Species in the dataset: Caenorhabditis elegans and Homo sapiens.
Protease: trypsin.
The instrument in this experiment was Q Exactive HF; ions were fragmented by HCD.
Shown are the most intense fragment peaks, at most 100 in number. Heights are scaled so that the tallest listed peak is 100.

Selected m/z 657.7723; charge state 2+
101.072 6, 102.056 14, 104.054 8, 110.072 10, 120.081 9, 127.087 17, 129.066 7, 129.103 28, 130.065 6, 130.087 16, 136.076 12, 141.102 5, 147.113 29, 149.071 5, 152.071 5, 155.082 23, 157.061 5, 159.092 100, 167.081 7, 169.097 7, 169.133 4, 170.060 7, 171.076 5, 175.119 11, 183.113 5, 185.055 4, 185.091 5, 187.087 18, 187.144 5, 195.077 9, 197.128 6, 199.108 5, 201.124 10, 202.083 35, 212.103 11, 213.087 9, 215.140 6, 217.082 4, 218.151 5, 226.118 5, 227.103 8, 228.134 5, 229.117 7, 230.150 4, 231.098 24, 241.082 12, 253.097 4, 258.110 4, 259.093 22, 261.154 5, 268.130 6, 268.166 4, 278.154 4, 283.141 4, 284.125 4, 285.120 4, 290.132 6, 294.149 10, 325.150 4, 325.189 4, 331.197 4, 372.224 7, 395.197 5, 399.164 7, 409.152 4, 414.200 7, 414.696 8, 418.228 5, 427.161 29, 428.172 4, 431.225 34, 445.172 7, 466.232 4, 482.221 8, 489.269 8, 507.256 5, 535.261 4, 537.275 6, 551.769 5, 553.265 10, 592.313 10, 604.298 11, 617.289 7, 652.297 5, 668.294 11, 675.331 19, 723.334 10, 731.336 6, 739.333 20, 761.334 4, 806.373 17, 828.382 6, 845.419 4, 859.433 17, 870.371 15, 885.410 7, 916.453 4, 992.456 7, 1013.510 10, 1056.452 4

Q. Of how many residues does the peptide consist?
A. Length: 11 residues.

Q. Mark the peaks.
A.
159.092	imm. W
147.113	y1
427.161	b3-H2O
129.103	y1-H2O
231.098	a2
259.093	b2
739.333	y7
675.331	y7-CH4SO
806.373	y8-CH4SO
130.087	y1-NH3
870.371	y8
102.056	a1
241.082	b2-H2O
604.298	y6-CH4SO
668.294	y6
294.149	y2
553.265	y5
489.269	y5-CH4SO
104.054	imm. M
445.172	b3
992.456	y9-CH4SO
268.130	y5-H2O++
395.197	y3
418.228	y4-CH4SO
258.110	int(ADA)
230.150	y2-CH4SO
1056.452	y9
331.197	y3-CH4SO

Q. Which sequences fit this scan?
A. EEWMADASTM[+15.9949]K
ID confidence: high
Alternative assignments: none close

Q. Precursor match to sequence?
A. Theory gives m/z 657.7707; the error is then +2.5 ppm.

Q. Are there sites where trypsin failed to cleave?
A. The peptide contains none.

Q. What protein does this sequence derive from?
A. Uncharacterized protein Y92H12BR.3 (Y92H12BR.3, Q9BPN8, Caenorhabditis elegans), residues 572 to 582.

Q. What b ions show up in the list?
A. b2 and b3.